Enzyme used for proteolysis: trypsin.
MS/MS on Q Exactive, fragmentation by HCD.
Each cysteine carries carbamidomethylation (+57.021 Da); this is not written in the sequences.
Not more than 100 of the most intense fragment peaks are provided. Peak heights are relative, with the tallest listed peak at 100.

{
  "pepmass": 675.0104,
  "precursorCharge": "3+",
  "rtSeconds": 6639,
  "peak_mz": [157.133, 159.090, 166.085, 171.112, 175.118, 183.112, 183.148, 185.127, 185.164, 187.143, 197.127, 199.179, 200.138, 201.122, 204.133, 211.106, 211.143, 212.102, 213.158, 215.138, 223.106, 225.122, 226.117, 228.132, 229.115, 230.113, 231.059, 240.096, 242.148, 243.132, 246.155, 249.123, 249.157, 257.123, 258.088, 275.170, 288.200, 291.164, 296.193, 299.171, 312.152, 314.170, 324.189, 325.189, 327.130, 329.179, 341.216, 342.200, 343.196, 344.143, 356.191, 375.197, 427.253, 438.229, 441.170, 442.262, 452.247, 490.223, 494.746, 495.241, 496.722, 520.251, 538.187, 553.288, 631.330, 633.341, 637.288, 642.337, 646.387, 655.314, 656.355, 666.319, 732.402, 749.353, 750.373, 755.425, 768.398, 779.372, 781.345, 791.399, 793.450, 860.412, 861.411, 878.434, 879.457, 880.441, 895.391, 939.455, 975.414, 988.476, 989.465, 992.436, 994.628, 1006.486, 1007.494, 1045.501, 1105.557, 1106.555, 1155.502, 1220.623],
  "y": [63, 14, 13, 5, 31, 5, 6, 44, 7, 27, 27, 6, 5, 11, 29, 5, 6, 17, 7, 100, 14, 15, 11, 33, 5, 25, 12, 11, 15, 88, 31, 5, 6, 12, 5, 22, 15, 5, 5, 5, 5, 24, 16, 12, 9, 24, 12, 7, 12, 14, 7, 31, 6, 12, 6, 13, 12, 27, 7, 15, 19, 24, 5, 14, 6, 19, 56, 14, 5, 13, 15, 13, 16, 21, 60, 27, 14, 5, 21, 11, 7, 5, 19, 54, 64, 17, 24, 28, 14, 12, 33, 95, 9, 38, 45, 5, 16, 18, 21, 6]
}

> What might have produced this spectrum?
{"ALEITQVLYPNDNNYAGK": "99%"}

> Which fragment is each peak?
157.13 -> a2; 185.13 -> b2; 204.13 -> y2; 211.11 -> y4-NH3++; 275.17 -> y3; 314.17 -> b3; 327.13 -> internal PND; 329.18 -> internal TQV; 341.22 -> internal QVL; 343.20 -> internal ITQ; 427.25 -> b4; 438.23 -> y4; 441.17 -> internal PNDN; 442.26 -> internal ITQV; 496.72 -> y9++; 656.36 -> b6; 666.32 -> y6; 755.43 -> b7; 781.35 -> y7; 895.39 -> y8; 975.41 -> y9-NH3; 992.44 -> y9; 1155.50 -> y10

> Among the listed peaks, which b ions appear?
b2, b3, b4, b6 and b7.

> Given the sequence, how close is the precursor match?
The theoretical m/z is 675.0092, which gives an error of +1.8 ppm.

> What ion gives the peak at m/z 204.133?
At m/z 204.133 the ion is y2, which denotes the last 2 residues (GK), charge 1+.

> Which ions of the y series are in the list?
y2, y3, y4, y6, y7, y8, y9 and y10.